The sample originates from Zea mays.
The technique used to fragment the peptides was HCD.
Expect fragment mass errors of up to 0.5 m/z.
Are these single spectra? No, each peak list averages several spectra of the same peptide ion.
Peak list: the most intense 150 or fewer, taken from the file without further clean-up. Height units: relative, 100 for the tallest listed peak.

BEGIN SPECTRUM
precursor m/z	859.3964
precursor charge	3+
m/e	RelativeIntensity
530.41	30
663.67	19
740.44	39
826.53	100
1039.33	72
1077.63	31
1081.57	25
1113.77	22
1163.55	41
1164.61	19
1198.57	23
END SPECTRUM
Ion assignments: 663.67 b12++ | 826.53 y8 | 1113.77 b21++ | 1163.55 y11 | 1164.61 y11 13C | 1198.57 b11
Matches:
#1 NSLSSQVHDTEQSSSYSSSTLFGK	60%